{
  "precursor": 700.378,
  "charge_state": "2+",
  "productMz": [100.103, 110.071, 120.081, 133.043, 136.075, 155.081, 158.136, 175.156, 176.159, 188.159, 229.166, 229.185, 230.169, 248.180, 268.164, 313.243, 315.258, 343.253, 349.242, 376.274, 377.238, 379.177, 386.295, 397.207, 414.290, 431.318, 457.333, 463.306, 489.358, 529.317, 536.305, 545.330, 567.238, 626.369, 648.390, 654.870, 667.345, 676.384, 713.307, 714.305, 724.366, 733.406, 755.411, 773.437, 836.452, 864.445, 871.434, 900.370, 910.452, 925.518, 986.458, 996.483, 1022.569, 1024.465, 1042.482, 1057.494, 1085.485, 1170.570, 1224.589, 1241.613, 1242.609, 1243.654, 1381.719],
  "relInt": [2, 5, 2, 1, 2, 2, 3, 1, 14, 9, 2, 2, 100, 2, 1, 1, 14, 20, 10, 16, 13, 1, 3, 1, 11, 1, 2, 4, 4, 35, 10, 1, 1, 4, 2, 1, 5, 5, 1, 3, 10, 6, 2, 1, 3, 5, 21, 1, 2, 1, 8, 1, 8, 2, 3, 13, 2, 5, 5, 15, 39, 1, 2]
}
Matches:
1. [TMT6plex]-IADFGMC[Carbamidomethyl]K[TMT6plex] (0.75)
2. [TMT6plex]-LADFGMC[Carbamidomethyl]K[TMT6plex] (0.25)
The I/L forms fit the peaks equally well.
Precursor neutral mass: 1398.741 Da
Fragment matches, assuming the first:
230.169  intact tag
529.317  b3
871.434  y5
343.253  b1
376.274  y1
315.258  a1
1057.494  y7
414.290  b2
724.366  y4
536.305  y2
986.458  y6
733.406  b5
864.445  b6
676.384  b4
667.345  y3
836.452  a6
386.295  a2
120.081  F immonium
648.390  a4
133.043  C(cam) immonium

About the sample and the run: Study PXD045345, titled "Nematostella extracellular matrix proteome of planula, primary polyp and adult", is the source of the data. The biological source of the sample is Nematostella vectensis. Experimental condition: material: decellularized mesoglea (extracellular matrix). Digestion: trypsin. Spectrometer: Q Exactive.